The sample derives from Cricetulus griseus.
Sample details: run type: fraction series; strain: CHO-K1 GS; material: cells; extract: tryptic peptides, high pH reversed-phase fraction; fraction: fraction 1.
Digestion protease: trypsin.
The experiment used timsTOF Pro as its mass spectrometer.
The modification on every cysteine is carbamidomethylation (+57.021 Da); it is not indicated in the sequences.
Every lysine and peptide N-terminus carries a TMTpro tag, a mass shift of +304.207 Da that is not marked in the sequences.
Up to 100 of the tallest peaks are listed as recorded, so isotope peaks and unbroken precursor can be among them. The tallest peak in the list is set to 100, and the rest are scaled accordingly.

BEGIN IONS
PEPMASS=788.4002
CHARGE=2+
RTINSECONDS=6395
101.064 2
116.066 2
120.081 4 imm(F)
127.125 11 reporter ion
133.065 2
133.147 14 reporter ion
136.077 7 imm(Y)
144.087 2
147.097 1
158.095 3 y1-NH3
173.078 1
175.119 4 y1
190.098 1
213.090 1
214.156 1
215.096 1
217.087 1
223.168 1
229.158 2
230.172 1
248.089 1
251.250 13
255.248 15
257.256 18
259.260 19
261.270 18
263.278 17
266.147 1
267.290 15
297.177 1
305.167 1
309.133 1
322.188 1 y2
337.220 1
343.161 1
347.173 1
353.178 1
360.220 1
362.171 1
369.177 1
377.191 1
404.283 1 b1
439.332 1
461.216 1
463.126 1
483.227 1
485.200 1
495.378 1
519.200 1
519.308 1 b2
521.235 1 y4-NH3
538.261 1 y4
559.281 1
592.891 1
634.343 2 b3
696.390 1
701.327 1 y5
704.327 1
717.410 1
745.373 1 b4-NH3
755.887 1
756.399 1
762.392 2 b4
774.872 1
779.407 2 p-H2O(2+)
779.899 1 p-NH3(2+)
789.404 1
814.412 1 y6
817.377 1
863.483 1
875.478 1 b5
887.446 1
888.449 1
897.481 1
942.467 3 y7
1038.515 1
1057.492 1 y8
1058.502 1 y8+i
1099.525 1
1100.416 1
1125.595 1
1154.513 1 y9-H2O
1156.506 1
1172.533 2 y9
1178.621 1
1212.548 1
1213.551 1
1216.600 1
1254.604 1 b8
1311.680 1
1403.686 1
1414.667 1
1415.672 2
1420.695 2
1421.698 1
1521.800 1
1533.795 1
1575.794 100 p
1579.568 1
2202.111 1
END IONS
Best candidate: VDDQIYSEFR
Confidence: very likely
Competing matches: -
Modifications: only the fixed ones
Intensity explained: 50%
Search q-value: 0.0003
Order not shown by the fragments: S7-E8